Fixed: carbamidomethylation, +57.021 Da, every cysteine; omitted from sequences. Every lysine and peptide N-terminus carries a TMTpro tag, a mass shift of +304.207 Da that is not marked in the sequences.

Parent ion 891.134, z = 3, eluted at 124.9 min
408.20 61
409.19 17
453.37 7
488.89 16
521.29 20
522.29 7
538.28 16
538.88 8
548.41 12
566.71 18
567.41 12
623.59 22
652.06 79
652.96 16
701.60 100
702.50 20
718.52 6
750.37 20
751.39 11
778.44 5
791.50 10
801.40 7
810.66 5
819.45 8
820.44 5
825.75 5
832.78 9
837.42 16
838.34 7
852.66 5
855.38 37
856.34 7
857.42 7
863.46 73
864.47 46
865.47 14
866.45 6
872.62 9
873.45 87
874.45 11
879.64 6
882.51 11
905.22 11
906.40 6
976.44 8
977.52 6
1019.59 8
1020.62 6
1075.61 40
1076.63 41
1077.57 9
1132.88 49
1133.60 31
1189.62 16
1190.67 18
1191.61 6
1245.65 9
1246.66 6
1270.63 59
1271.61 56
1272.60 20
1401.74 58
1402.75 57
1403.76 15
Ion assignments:
408.20: y3
521.29: y4
1076.63: y9
1270.63: y11
976.44: b7
488.89: b7++
1075.61: b8
538.28: b8++
1245.65: b10
623.59: b10++
652.06: b11++
1401.74: b12
701.60: b12++
750.37: b13++
1019.59: b18++
1132.88: b20++
409.19: y3 M+1
522.29: y4 M+1
1077.57: y9 M+1
1246.66: b10 M+1
1271.61: y11 M+1
1402.75: b12 M+1
First choice: AEEEAAAVGLGVPPQQDAILPEY
Confidence: highly likely
Mods: only the fixed ones
Elemental formula: C113[13C]7H188N26[15N]2O40
Intensity explained: 54%
Precursor neutral mass: 2670.380 Da

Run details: Derived from Rattus norvegicus. Tissue lysed, trypsin digested, TMTpro 16-plex labelled and pooled; high pH reversed-phase fractionation (20 fractions) or TiO2/FeNTA phosphopeptide enrichment; nano-LC Orbitrap Fusion Lumos, SPS-MS3. Experimental condition: strain: Sprague Dawley; material: supraoptic nucleus (neuronal cell bodies); group: treatments mixed within TMT plex: control and 48 h water deprivation; fraction: 12. Proteins were proteolysed with trypsin. Mass spectrometer: Orbitrap Fusion Lumos. Fragmentation method: CID. MS2 resolution: low (0.5 m/z tolerance).